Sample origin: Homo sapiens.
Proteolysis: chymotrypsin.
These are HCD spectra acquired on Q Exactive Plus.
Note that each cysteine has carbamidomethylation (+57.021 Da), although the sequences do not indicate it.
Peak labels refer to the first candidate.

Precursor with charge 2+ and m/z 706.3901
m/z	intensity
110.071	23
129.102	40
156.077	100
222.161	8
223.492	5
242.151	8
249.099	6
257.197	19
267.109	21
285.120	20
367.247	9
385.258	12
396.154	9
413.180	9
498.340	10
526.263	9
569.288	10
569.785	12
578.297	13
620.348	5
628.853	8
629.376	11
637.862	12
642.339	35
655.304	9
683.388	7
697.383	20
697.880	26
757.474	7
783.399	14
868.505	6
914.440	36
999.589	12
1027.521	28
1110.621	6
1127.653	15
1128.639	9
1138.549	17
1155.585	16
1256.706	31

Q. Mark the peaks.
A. 156.077 y1 +H; 285.120 y2 +E; 413.180 y3 +Q; 526.263 y4 +I; 655.304 y5 +E; 783.399 y6 +K; 914.440 y7 +M; 1027.521 y8 +I; 1155.585 y9 +Q; 578.297 y9++; 642.339 y10++ +K; 257.197 b2 +KK; 385.258 b3 +Q; 498.340 b4 +I; 629.376 b5 +M; 757.474 b6 +K; 999.589 b8 +EI; 1127.653 b9 +Q; 1256.706 b10 +E; 628.853 b10++; 267.109 y2-H2O; 396.154 y3-NH3; 1138.549 y9-NH3; 569.288 y9-H2O++; 569.785 y9-NH3++; 367.247 b3-H2O; 868.505 b7-H2O; 1110.621 b9-NH3; 620.348 b10-NH3++; 697.383 precursor-H2O++; 697.880 precursor-NH3++; 242.151 QI internal; 110.071 immonium H

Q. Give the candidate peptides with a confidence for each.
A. KKQIMKEIQEH
Probability correct: 99%

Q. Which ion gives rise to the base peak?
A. m/z 156.077 is identified as y1, representing the last residue (H), charge 1+.